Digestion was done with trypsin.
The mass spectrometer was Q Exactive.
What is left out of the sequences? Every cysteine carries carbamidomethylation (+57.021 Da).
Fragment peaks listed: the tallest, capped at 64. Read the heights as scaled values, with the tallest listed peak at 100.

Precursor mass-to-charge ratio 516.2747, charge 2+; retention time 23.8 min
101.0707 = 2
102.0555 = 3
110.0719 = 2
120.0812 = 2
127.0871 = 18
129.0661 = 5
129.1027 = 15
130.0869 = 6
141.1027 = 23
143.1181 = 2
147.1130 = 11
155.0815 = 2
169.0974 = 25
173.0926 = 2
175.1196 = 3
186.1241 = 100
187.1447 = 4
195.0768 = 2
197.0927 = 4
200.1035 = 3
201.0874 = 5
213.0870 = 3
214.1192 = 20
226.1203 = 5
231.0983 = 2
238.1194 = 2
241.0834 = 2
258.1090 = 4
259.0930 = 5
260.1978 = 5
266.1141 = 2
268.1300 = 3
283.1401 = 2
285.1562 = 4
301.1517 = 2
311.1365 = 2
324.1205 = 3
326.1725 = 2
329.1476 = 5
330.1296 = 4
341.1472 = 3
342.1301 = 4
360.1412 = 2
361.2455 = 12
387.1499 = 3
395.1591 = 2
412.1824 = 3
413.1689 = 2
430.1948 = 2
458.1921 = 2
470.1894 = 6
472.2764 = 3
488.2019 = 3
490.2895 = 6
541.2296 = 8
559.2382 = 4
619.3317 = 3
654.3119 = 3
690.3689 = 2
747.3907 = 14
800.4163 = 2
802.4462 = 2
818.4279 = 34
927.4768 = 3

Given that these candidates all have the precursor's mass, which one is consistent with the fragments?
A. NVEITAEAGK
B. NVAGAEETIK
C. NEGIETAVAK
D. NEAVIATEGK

Chosen: B (NVAGAEETIK).

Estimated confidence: 0.99
Assignments:
147.1130	y1
260.1978	y2
361.2455	y3
490.2895	y4
619.3317	y5
690.3689	y6
747.3907	y7
818.4279	y8
214.1192	b2
285.1562	b3
129.1027	y1-H2O
130.0869	y1-NH3
472.2764	y4-H2O
800.4163	y8-H2O
197.0927	b2-NH3
268.1300	b3-NH3
186.1241	a2
101.0707	int(AG-CO)
129.0661	int(AG)
173.0926	int(AE-CO)
200.1035	int(AGA)
201.0874	int(AE)
213.0870	int(ET-H2O)
231.0983	int(ET)
241.0834	int(EE-H2O)
258.1090	int(GAE)
259.0930	int(EE)
329.1476	int(AGAE)
330.1296	int(AEE)
342.1301	int(EET-H2O)
360.1412	int(EET)
387.1499	int(GAEE)
102.0555	Imm-E